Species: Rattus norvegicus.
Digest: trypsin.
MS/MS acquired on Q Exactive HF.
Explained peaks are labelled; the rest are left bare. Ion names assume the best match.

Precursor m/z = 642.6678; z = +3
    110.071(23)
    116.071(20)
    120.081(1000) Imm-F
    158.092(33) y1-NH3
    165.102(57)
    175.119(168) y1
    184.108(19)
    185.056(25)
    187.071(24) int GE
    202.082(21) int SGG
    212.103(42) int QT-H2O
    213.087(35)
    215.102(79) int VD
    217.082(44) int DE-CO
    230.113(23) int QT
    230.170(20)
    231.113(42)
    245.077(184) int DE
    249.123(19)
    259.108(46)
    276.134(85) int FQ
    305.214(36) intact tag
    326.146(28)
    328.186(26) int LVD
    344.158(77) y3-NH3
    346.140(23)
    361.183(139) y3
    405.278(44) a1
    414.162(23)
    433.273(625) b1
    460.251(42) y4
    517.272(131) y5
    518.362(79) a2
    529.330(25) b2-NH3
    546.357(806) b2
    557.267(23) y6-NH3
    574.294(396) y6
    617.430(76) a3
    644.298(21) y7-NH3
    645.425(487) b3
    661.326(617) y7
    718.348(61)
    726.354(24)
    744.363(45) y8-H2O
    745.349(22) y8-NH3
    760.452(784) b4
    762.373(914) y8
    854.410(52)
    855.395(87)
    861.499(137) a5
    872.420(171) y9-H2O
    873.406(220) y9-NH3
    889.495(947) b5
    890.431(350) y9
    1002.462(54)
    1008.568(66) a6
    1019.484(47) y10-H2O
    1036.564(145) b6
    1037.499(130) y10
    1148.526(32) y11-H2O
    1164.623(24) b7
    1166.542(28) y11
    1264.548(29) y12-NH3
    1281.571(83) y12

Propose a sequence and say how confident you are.
(tmtpro)-QLVDEFQTSGGVGER
Probability correct: 99%

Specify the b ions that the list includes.
b1, b2, b3, b4, b5, b6 and b7.

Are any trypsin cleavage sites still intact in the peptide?
Missed cleavages: none.

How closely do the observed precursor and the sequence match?
The expected m/z is 642.6678, making the error 0.0 ppm.

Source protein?
Carnitine O-acetyltransferase (Crat, Q704S8), residues 68 to 82.